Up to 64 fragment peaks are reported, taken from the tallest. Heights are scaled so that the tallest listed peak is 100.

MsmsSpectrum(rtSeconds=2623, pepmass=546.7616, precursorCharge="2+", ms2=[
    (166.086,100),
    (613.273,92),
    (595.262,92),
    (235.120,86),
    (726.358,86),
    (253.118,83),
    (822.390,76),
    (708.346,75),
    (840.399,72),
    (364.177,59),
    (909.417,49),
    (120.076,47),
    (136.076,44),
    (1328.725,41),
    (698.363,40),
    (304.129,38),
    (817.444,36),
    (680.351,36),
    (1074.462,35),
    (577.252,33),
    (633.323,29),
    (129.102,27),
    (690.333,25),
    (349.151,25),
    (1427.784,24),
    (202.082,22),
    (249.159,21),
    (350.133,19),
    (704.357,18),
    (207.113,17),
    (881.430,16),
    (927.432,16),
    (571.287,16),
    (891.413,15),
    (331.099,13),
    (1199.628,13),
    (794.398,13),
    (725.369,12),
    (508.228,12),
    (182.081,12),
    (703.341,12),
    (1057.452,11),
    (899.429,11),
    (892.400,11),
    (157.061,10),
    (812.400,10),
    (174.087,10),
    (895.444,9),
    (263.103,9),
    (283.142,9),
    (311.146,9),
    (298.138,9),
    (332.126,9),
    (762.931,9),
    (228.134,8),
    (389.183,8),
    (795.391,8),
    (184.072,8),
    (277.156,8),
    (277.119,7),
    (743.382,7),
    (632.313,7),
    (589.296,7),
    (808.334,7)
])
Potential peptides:
1) HPFGSSINSF 99%
Mods: none; Calculated mass: 1091.5036 Da; Error: +4.6 ppm; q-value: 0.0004; Precursor neutral mass: 1091.509 Da; Order taken from the database: H1-P2, F3-S6
Assigned peaks:
y(1) 166.086
y(2) 253.118
b(2) 235.120
b(6) 613.273
b(7) 726.358
b(8) 840.399
b(9) 927.432
y(3)-H2O 349.151
y(3)-NH3 350.133
b(3)-H2O 364.177
b(5)-H2O 508.228
b(6)-H2O 595.262
b(6)-H2O++ 298.138
b(7)-H2O 708.346
b(8)-H2O 822.390
b(9)-H2O 909.417
a(7) 698.363
a(8) 812.400
internal-NS-CO 174.087
internal-NS-H2O 184.072
internal-NS 202.082
internal-IN 228.134
internal-PFGS 389.183
internal-PFGSSI 589.296

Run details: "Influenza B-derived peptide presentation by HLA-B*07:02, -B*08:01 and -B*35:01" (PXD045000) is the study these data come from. organism=Homo sapiens. Sample details: strain: C1R.B*35:01; material: B-lymphoblastoid cells; genotype: transfected with HLA-B*35:01; treatment: uninfected; extract: HLA class I peptides immunopurified with W6/32 antibody; fraction: pool 9. No protease was used to prepare these peptides. What were the spectra measured on? Q Exactive.